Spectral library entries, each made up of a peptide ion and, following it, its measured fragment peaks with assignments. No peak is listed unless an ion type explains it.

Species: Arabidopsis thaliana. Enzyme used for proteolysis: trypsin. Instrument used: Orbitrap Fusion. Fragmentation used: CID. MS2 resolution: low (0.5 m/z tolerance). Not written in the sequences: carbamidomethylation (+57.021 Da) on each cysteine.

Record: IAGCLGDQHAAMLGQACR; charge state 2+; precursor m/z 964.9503
pico 591.30 intens. 100 = y_5
pico 679.35 intens. 30 = y_12^2+
pico 707.90 intens. 36 = y_13^2+
pico 872.88 intens. 47 = y_16^2+
pico 906.47 intens. 51 = y_8
pico 907.48 intens. 28 = y_8 isotope
pico 908.42 intens. 36 = y_17^2+
pico 956.32 intens. 37 = precursor-H2O^2+
pico 977.63 intens. 26 = y_9
pico 1023.41 intens. 53 = b_10
pico 1114.56 intens. 58 = y_10
pico 1242.55 intens. 57 = y_11
pico 1396.64 intens. 20 = y_13-H2O
Probability correct: 99%

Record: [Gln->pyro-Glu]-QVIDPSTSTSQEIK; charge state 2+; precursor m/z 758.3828
pico 439.36 intens. 17 = b_4
pico 539.24 intens. 100 = y_10^2+
pico 596.79 intens. 100 = y_11^2+
pico 653.31 intens. 25 = y_12^2+
pico 705.33 intens. 37 = y_6
pico 749.35 intens. 77 = precursor-H2O^2+
pico 792.31 intens. 35 = y_7
pico 912.41 intens. 15 = b_9
pico 981.37 intens. 13 = b_10-H2O
pico 1077.59 intens. 40 = y_10
pico 1369.64 intens. 13 = b_13
Probability correct: 99%

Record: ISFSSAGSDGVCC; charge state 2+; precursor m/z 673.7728
pico 339.07 intens. 31 = y_2
pico 421.07 intens. 9 = y_3-NH3
pico 495.20 intens. 9 = y_4
pico 593.22 intens. 19 = b_6
pico 610.16 intens. 24 = y_5
pico 664.64 intens. 100 = precursor-H2O^2+
pico 754.26 intens. 22 = y_7
pico 825.38 intens. 16 = y_8
pico 1008.51 intens. 26 = b_11
pico 1168.54 intens. 15 = b_12
Probability correct: 99%

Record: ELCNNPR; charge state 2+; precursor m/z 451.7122
pico 175.08 intens. 14 = y_1
pico 272.12 intens. 27 = y_2
pico 330.64 intens. 19 = y_5^2+
pico 385.06 intens. 11 = b_3-H2O
pico 386.24 intens. 9 = y_3
pico 442.71 intens. 100 = precursor-H2O^2+
pico 500.28 intens. 17 = y_4
pico 501.29 intens. 2 = y_4 isotope
pico 613.15 intens. 17 = b_5-H2O
pico 660.27 intens. 5 = y_5
Probability correct: 98%